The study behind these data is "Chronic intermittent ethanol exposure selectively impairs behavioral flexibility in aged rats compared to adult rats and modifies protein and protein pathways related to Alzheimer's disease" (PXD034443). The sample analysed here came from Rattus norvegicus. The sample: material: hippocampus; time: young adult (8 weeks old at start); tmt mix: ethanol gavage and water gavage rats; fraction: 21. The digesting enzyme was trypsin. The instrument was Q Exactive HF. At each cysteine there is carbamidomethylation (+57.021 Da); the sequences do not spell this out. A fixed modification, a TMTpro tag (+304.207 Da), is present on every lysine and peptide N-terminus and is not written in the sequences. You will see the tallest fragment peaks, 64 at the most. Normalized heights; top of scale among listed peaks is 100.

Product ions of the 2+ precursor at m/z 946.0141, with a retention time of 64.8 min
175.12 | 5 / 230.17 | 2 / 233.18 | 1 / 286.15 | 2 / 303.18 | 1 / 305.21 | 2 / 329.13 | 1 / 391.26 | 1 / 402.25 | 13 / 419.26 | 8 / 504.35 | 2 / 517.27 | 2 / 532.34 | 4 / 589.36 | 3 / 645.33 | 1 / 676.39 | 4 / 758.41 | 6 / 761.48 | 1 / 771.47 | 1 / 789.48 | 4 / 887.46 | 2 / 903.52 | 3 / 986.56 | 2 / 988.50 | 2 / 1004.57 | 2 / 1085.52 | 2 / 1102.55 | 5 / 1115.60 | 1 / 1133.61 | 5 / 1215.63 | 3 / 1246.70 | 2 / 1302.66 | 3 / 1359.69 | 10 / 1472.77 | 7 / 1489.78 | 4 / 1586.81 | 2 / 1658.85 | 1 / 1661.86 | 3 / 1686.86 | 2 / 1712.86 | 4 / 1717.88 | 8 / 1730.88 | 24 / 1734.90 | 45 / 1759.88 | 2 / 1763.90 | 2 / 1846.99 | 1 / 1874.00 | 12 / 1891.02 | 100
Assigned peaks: y1 at 175.12, y2 at 303.18, y3 at 402.25, y4 at 517.27, y5 at 645.33, y6 at 758.41, y7 at 887.46, y8 at 988.50, y9 at 1102.55, y10 at 1215.63, y11 at 1302.66, y12 at 1359.69, y13 at 1472.77, b1 at 419.26, b2 at 532.34, b3 at 589.36, b4 at 676.39, b5 at 789.48, b6 at 903.52, b7 at 1004.57, b8 at 1133.61, b9 at 1246.70, b11 at 1489.78, y2-NH3 at 286.15, y9-NH3 at 1085.52, b5-H2O at 771.47, b7-H2O at 986.56, b8-H2O at 1115.60, a1 at 391.26, a2 at 504.35, a5 at 761.48, p at 1891.02, cleaved tag at 305.21
Plausible peptides:
#1 NLGSINTELQDVQR - 0.99
Chemical formula: C73[13C]7H136N22[15N]2O28
Monoisotopic mass: 1890.0131 Da
Source protein: Vesicle-trafficking protein SEC22b (Sec22b, Q4KM74)
Location: 134-147
Precursor neutral mass: 1890.014 Da